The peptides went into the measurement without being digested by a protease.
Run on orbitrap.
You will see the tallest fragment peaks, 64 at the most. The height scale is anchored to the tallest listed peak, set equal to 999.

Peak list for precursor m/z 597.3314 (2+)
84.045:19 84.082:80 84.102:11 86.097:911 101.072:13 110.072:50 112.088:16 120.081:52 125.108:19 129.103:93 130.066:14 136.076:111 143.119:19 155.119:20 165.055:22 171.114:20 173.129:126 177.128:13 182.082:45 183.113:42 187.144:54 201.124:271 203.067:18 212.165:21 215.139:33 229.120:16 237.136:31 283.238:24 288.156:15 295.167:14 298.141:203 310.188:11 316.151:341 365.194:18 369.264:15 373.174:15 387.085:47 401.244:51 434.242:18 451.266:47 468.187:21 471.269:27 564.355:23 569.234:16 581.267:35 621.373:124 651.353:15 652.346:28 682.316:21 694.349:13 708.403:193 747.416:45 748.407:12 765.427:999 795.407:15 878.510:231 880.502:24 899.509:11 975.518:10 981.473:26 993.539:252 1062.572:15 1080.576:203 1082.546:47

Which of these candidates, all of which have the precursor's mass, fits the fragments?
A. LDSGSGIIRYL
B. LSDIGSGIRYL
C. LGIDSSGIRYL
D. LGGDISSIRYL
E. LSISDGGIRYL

Result: B, LSDIGSGIRYL. The counts of b and y ions that match are 10 for A, 13 for B, 9 for C, 7 for D and 10 for E.

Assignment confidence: 99%
What each peak is: 86.097 is imm. L/I; 112.088 is imm. R-NH3; 136.076 is imm. Y; 143.119 is IG-CO internal; 171.114 is IG internal; 173.129 is a2; 183.113 is b2-H2O; 201.124 is b2; 203.067 is SD internal; 229.120 is DI internal; 288.156 is a3; 295.167 is y2; 298.141 is b3-H2O; 316.151 is b3; 373.174 is SDIG internal; 434.242 is y3-NH3; 451.266 is y3; 564.355 is y4; 621.373 is y5; 708.403 is y6; 747.416 is y7-H2O; 748.407 is y7-NH3; 765.427 is y7; 878.510 is y8; 899.509 is b9; 975.518 is y9-H2O; 993.539 is y9; 1062.572 is b10; 1080.576 is y10